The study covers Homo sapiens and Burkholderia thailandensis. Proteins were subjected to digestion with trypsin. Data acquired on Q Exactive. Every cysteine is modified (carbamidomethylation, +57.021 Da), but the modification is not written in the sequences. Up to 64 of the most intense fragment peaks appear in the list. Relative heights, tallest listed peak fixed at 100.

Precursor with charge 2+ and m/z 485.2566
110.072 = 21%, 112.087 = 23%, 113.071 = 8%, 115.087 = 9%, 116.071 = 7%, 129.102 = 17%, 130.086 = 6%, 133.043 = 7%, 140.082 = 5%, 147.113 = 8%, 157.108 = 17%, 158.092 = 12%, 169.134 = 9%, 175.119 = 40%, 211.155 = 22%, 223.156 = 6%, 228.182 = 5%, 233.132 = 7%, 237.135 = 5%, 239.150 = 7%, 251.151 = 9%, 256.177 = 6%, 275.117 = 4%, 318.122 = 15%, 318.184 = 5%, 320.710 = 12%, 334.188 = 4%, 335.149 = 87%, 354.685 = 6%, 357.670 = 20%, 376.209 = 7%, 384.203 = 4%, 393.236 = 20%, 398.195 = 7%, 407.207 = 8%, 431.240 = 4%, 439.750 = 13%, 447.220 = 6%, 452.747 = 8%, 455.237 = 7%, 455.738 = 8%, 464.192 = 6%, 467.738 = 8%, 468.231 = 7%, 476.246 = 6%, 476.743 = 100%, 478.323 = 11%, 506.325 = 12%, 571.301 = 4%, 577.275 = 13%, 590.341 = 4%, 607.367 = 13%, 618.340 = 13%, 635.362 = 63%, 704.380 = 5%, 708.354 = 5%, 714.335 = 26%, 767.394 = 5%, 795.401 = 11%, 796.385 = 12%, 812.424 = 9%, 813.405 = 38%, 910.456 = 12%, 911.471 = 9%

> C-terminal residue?
Arginine [R].

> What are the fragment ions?
imm. H = 110.072, imm. R-NH3 = 112.087, imm. C(cam) = 133.043, y1-H2O = 157.108, y1-NH3 = 158.092, y1 = 175.119, internal HI-CO = 223.156, a2 = 228.182, internal VH = 237.135, b2-NH3 = 239.150, internal HI = 251.151, b2 = 256.177, y2-NH3 = 318.122, b5^2 = 318.184, y2 = 335.149, y5^2 = 357.670, b3-NH3 = 376.209, b3 = 393.236, b6^2 = 398.195, y6^2 = 407.207, y3 = 464.192, precursor-H2O^2 = 476.246, precursor-NH3^2 = 476.743, a4 = 478.323, b4 = 506.325, y4 = 577.275, a5 = 607.367, b5-NH3 = 618.340, b5 = 635.362, y5 = 714.335, a6 = 767.394, b6 = 795.401, y6-NH3 = 796.385, y6 = 813.405

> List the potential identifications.
RVHIECR
Confidence: 99%
Next best: nothing close

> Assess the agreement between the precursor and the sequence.
Theoretical m/z = 485.2560, thus error = +1.3 ppm.

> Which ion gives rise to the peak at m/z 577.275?
Ion: y4. m/z: 577.275. Corresponds to the last 4 residues (IECR), charge 1+.

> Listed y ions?
y1, y2, y3, y4, y5 and y6.

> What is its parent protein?
Large ribosomal subunit protein uL2 (rplB, Q2SU30, Burkholderia thailandensis), residues 183 to 189.